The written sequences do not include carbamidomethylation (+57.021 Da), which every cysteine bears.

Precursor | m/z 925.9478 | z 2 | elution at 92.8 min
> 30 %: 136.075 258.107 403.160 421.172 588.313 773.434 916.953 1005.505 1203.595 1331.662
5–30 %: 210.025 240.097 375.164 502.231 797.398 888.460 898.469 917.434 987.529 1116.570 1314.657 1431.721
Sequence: EQYVQSEVDGKPTGWK [firm, 99%]
Modifications: none | Monoisotopic mass: 1849.8846 Da | Error: -1.9 ppm | Share of listed intensity explained: 88% | Backbone bonds with an ion: 9 of 15 | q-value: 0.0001 | Taxon: Pseudomonas putida | Measured neutral mass: 1849.881 Da | Order taken from the database: E1-Q2, G10-K11, P12-K16
Fragment matches:
403.160 b3-H2O
588.313 y5
1203.595 y11
258.107 b2
1331.662 y12
421.172 b3
773.434 y7
136.075 immonium Y
916.953 p-H2O 2+
240.097 b2-H2O
797.398 y14 2+
888.460 y8
917.434 p-NH3 2+
987.529 y9
502.231 b4-H2O
1116.570 y10

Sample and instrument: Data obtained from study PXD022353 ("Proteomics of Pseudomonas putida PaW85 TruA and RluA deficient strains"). organism=Pseudomonas putida KT2440. Sample conditions: strain: PaW85 (KT2440 isogenic); material: whole cells; genotype: truA deletion; medium: M9 glucose + casamino acids; time: mid-log phase. Protease: trypsin. Note that the instrument was LTQ Orbitrap XL.